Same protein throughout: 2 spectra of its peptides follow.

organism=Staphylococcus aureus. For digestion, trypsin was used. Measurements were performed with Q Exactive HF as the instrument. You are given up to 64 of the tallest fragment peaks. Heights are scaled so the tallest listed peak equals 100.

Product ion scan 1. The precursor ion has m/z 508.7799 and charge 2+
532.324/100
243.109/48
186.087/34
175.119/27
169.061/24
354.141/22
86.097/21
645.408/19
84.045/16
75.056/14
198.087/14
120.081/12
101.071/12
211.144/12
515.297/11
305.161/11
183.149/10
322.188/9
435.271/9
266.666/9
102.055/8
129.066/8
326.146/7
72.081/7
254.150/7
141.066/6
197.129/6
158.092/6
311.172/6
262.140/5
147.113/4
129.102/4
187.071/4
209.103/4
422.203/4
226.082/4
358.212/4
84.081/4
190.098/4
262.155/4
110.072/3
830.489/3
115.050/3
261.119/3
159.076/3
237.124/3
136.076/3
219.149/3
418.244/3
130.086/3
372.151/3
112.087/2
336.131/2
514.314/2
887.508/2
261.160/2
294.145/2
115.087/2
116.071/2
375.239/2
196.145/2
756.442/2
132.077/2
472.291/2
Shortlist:
1) EGGQLPLFR - 99%
Ion assignments:
84.045 immonium E-H2O
86.097 immonium L/I
101.071 immonium Q
102.055 a1
112.087 immonium R-NH3
115.050 int. GG
120.081 immonium F
158.092 y1-NH3
159.076 a2
169.061 b2-H2O
175.119 y1
183.149 int. LP-CO
186.087 int. GQ
187.071 b2
211.144 int. LP
226.082 b3-H2O
243.109 int. GGQ
261.160 int. LF
266.666 y4++
305.161 y2-NH3
322.188 y2
354.141 b4-H2O
358.212 int. PLF
372.151 b4
418.244 y3-NH3
435.271 y3
514.314 y4-H2O
515.297 y4-NH3
532.324 y4
645.408 y5
756.442 y6-NH3
830.489 y7
887.508 y8

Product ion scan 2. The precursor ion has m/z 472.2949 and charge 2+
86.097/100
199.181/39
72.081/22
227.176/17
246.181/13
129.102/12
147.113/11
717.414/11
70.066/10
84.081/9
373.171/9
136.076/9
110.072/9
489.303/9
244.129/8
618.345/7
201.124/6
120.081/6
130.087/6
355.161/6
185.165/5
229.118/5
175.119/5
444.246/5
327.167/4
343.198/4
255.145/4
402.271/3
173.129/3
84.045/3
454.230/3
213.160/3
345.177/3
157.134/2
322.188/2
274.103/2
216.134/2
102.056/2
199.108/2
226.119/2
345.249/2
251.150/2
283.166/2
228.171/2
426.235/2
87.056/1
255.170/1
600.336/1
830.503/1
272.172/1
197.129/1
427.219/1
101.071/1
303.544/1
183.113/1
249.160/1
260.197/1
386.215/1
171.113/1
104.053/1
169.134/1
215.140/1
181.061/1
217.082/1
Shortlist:
1) LLVESGVVK - 99%
Ion assignments:
72.081 immonium V
84.045 immonium E-H2O
84.081 immonium K-NH3
86.097 immonium L/I
102.056 immonium E
129.102 y1-H2O
130.087 y1-NH3
147.113 y1
185.165 int. LV-CO
199.181 a2
201.124 int. VE-CO
213.160 int. LV
217.082 int. ES
226.119 int. SGV-H2O
227.176 b2
228.171 y2-H2O
229.118 int. VE
244.129 int. SGV
246.181 y2
274.103 int. ESG
343.198 int. SGVV
345.249 y3
373.171 int. VESG
402.271 y4
489.303 y5
600.336 y6-H2O
618.345 y6
717.414 y7
830.503 y8

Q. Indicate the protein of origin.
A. Large ribosomal subunit protein uL15 (rplO, P0A0F5).

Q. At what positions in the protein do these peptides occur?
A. EGGQLPLFR (51-59), LLVESGVVK (95-103).

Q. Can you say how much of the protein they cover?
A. 18 of 146 residues; coverage 12%.